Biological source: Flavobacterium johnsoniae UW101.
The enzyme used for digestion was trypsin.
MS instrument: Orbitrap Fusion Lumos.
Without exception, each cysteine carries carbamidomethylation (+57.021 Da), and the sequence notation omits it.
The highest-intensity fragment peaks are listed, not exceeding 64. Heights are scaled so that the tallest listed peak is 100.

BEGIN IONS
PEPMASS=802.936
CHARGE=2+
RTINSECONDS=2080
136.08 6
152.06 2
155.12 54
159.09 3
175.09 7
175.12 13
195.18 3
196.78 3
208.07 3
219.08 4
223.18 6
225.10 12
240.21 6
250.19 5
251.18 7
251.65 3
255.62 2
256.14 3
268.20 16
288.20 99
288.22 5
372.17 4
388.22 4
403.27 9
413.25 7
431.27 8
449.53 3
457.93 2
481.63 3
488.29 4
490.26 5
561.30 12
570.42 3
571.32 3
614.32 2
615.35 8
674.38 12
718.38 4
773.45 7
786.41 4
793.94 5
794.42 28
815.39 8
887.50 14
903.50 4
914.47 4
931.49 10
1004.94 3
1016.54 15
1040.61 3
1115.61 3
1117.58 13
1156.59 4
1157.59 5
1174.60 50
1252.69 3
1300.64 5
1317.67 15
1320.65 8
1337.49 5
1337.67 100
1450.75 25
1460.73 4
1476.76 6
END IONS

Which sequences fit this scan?
(+26)-KLYGTENVIASDIR (0.90)

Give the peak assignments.
136.08 is immonium Y, 155.12 is b1, 175.12 is y1, 240.21 is a2, 250.19 is b2-18, 251.18 is b2-17, 268.20 is b2, 288.20 is y2, 403.27 is a3, 413.25 is b3-18, 431.27 is b3, 488.29 is b4, 490.26 is y4, 561.30 is y5, 571.32 is b5-18, 674.38 is y6, 718.38 is b6, 773.45 is y7, 793.94 is precursor-18^2+, 794.42 is precursor-17^2+, 815.39 is b7-17, 887.50 is y8, 903.50 is a8, 914.47 is b8-17, 931.49 is b8, 1016.54 is y9, 1115.61 is b10, 1117.58 is y10, 1156.59 is y11-18, 1157.59 is y11-18 isotope, 1174.60 is y11, 1300.64 is b12-17, 1317.67 is b12, 1320.65 is y12-17, 1337.67 is y12, 1450.75 is y13

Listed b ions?
b1, b2, b3, b4, b6, b8, b10 and b12.